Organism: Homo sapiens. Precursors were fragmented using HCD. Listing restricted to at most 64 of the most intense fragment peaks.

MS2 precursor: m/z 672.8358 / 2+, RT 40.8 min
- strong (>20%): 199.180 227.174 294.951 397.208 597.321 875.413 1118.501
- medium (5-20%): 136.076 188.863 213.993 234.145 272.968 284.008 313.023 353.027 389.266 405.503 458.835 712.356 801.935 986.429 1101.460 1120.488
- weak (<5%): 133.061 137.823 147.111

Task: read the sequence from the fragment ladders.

The 2+ precursor at m/z 672.8358 corresponds to a neutral mass of 1343.657 Da.

y ladder (C-terminus first), start = water + proton (19.018):
y1 147.111: +128.093 = K
y2 234.145: +87.034 = S
y3 397.208: +163.063 = Y
y5 597.321: +200.113 = a gap (could be L/I + S, or T + V, in either order)
y6 712.356: +115.035 = D
y7 875.413: +163.057 = Y
y9 1118.501: +243.088 = a gap (could be D + Q, or E + N, or G + W, in either order)
Last y ion to whole peptide (MH+): 226.16 = a mass that would fit L/I + L/I

So far the sequence reads <226.16><243.088>YD<200.113>YSK, with masses in place of the unread parts.

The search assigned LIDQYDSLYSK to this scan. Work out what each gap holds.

LI accounts for the 226.16 gap (calc. 226.168).
DQ accounts for the 243.088 gap (calc. 243.086).
SL accounts for the 200.113 gap (calc. 200.116).
Whole peptide: calculated 1343.661 Da, measured 1343.657.

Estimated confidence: 0.99
Ion assignments:
immonium Y	136.076
y1+	147.111
a2+	199.180
b2+	227.174
y2+	234.145
y3+	397.208
y5+	597.321
y6+	712.356
y7+	875.413
y8-NH3+	986.429
y9-NH3+	1101.460
y9+	1118.501